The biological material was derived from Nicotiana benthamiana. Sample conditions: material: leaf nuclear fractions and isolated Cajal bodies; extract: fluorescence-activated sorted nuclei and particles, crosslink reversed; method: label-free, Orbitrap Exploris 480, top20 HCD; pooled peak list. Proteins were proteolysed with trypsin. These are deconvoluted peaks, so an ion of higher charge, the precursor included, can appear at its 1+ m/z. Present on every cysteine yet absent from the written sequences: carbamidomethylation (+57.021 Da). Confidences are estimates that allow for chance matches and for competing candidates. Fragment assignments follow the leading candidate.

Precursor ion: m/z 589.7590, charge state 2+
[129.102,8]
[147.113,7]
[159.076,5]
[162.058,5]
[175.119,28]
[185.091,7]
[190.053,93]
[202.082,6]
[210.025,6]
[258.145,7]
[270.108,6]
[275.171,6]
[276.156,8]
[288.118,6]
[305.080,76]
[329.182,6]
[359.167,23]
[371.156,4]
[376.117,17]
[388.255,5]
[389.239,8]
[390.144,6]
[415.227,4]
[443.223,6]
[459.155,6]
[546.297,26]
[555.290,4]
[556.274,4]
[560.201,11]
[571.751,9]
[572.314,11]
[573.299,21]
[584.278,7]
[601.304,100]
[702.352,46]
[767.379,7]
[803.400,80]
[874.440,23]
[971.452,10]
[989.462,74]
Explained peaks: 175.12 = y1 +R; 601.30 = y5; 702.35 = y6 +T; 803.40 = y7 +T; 874.44 = y8 +A; 989.46 = y9 +D; 190.05 = b1 +[Acetyl]-M[Oxidation]; 305.08 = b2 +D; 376.12 = b3 +A; 584.28 = y5-NH3; 971.45 = y9-H2O; 459.16 = b4-H2O; 560.20 = b5-H2O; 162.06 = a1; 202.08 = internal NS; 270.11 = internal DAT-H2O; 288.12 = internal DAT
Rank 1: [Acetyl]-M[Oxidation]DATTPNSQR
Conf.: 0.99
Chemical formula: C45H75N15O20S | Calculated monoisotopic mass: 1177.5034 Da | Precursor error: +0.1 ppm | Intensity explained: 75% | Measured neutral mass: 1177.503 Da